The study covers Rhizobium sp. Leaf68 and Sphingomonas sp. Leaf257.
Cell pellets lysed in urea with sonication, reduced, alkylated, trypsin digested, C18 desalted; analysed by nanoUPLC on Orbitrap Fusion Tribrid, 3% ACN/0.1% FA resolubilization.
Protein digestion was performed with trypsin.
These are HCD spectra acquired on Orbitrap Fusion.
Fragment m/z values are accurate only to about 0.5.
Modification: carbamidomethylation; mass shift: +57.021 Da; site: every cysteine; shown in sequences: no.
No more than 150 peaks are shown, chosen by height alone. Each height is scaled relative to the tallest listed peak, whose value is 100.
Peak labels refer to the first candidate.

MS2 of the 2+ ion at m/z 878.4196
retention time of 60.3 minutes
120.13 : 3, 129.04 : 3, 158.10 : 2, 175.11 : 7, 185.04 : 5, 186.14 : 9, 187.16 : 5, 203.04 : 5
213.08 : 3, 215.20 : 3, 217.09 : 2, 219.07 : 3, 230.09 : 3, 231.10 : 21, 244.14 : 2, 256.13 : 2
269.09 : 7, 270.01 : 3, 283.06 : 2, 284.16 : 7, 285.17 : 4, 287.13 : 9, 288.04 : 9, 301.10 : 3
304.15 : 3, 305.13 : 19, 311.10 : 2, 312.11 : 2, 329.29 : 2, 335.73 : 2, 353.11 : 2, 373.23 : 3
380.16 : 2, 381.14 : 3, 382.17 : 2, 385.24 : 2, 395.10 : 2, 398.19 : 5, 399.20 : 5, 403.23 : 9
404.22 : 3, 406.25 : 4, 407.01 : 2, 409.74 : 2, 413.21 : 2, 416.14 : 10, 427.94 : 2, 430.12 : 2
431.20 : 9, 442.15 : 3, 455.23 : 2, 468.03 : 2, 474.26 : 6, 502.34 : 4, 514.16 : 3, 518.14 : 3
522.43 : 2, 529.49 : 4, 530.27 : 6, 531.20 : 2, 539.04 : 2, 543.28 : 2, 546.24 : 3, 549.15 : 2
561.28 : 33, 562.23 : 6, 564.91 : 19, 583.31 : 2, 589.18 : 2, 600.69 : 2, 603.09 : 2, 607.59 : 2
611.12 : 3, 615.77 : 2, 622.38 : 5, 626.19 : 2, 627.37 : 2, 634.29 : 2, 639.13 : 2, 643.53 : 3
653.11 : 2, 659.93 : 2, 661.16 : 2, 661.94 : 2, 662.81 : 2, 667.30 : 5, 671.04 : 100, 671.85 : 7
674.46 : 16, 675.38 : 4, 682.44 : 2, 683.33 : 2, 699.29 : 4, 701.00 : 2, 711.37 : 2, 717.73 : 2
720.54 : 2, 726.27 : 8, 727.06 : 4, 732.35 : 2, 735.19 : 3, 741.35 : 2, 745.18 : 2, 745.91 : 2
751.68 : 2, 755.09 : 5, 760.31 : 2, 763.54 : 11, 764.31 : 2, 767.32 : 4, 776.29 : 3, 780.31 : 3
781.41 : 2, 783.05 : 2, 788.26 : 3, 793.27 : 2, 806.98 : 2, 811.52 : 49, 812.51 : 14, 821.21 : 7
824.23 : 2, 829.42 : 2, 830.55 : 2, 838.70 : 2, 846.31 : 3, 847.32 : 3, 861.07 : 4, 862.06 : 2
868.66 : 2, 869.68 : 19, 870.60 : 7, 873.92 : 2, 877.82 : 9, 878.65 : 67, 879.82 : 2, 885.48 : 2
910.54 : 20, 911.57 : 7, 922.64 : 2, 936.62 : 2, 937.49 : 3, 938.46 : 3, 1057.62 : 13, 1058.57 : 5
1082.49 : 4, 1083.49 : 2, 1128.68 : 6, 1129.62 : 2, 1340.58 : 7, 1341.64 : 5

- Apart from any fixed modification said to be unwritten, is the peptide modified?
  None.

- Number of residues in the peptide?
  Length: 16 residues.

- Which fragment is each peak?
  imm(F) (120.13), y1 (175.11), a2 (203.04), b2-H2O (213.08), b2 (231.10), y2-NH3 (287.13), b3 (288.04), y2 (304.15), y3-H2O (385.24), b4-H2O (398.19), b4-NH3 (399.20), y3 (403.23), y3 13C (404.22), b4 (416.14), y4 (474.26), y5 (561.28), y5 13C (562.23), y10^2 (564.91), b6-NH3 (611.12), y12^2 (671.04), y6 (674.46), y6 13C (675.38), b7 (699.29), y14^2 (763.54), y7 (811.52), y7 13C (812.51), b8 (846.31), parent-H2O^2 (869.68), y8 (910.54), y8 13C (911.57), y9 (1057.62), y9 13C (1058.57), b10 (1082.49), b10 13C (1083.49), y10 (1128.68), y10 13C (1129.62)

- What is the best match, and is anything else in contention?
  1. DDGQPDAFVHISAVER [firm, 99%]

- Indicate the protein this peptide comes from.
  Cold-shock protein (NS319_02500, A0A147J331, Sphingomonas sanguinis), residues 235 to 250; it is shared, with other genes numbering 5.

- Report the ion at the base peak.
  The peak at m/z 671.04 is the ion y12^2, which here means the last 12 residues (PDAFVHISAVER), charge 2+.

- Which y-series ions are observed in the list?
  y1, y2, y3, y4, y5, y6, y7, y8, y9, y10, y12 and y14.